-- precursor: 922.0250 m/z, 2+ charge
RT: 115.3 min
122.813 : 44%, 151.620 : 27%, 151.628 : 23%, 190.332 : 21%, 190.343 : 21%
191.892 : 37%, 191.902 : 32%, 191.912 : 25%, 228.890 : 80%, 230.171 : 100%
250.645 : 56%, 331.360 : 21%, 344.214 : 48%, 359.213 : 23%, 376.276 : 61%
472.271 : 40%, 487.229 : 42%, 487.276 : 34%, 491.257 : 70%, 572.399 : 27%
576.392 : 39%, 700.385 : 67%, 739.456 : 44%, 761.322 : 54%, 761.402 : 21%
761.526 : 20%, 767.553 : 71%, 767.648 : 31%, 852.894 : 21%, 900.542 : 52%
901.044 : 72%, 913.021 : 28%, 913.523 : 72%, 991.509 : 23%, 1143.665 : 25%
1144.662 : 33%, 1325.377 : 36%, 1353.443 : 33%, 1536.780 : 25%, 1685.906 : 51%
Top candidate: [TMT6plex]-NQIDYQIYSLK[TMT6plex] - near certain
Modified residues: a TMT 6/10/11-plex tag on the N-terminus and a TMT 6/10/11-plex tag on K11
Chemical formula: C79[13C]8H137N17[15N]2O24
Explained intensity: 31%
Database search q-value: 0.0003
Source protein: Uncharacterized protein (E6L36_09190, A0AB74IFM8)
Position in protein: 91-101
Organism: Lacticaseibacillus rhamnosus
Neutral mass: 1842.035 Da
Assigned peaks: {"y1": 376.276, "y3": 576.392, "y4": 739.456, "y7": 1143.665, "b1": 344.214, "b2": 472.271, "b4": 700.385, "b6": 991.509, "prec-H2O 2+": 913.021, "cleaved tag": 230.171, "y7 isotope": 1144.662}

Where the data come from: The analysed material came from Lacticaseibacillus rhamnosus. Vesicles lysed in 8 M urea, reduced with DTT, alkylated with iodoacetamide, trypsin digested, C18 desalted, TMT 6-plex labelled and pooled; nano-LC on PepMap C18 50 cm, 180 min gradient, Orbitrap Exploris 480. The sample: strain: BS-Pro-8 (KCTC 15876BP); material: bacterial vesicles (extracellular vesicles and cell-derived vesicles, pooled); method: TMT 6-plex, nano-LC C18, Orbitrap Exploris 480; tmt channels: extracellular vesicles and cell-derived vesicles. The peptides result from digestion with trypsin. Precursors were fragmented using HCD.